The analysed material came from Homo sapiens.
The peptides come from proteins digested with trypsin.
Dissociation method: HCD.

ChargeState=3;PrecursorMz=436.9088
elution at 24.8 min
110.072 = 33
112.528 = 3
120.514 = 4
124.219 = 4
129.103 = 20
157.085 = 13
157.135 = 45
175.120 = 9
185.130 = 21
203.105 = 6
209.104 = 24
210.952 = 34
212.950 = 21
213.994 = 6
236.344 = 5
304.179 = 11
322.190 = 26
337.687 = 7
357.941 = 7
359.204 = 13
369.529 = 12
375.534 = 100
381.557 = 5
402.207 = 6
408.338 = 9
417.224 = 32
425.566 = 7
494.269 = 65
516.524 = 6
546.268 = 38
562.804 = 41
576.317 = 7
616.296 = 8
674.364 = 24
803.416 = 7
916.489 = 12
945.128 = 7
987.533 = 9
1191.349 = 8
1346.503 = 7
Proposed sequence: ALHALQ[+0.9840]KENQR, 0.99
Mods: deamidation on Q6
Elemental formula: C55H93N19O18
Calculated monoisotopic mass: 1307.6946 Da
Error: +7.6 ppm
Bonds covered: 8 of 10
Protein match: Protein AF-17 (MLLT6, P55198)
Residues: 725-735
Protein's organism: Homo sapiens
Precursor neutral mass: 1307.705 Da
Stretches of unproven order: A1-L2, N9-Q10
Ions assigned:
110.072 = 33 [Imm-H]
112.528 = 3 [n/a]
120.514 = 4 [n/a]
124.219 = 4 [n/a]
129.103 = 20 [n/a]
157.085 = 13 [n/a]
157.135 = 45 [a2]
175.120 = 9 [y1]
185.130 = 21 [b2]
203.105 = 6 [n/a]
209.104 = 24 [internal HA]
210.952 = 34 [n/a]
212.950 = 21 [n/a]
213.994 = 6 [n/a]
236.344 = 5 [n/a]
304.179 = 11 [b3-H2O]
322.190 = 26 [b3]
337.687 = 7 [y5^2]
357.941 = 7 [n/a]
359.204 = 13 [n/a]
369.529 = 12 [n/a]
375.534 = 100 [y9^3]
381.557 = 5 [n/a]
402.207 = 6 [y6^2]
408.338 = 9 [n/a]
417.224 = 32 [y3]
425.566 = 7 [n/a]
494.269 = 65 [y8^2]
516.524 = 6 [n/a]
546.268 = 38 [y4]
562.804 = 41 [y9^2]
576.317 = 7 [n/a]
616.296 = 8 [n/a]
674.364 = 24 [y5]
803.416 = 7 [y6]
916.489 = 12 [y7]
945.128 = 7 [n/a]
987.533 = 9 [y8]
1191.349 = 8 [n/a]
1346.503 = 7 [n/a]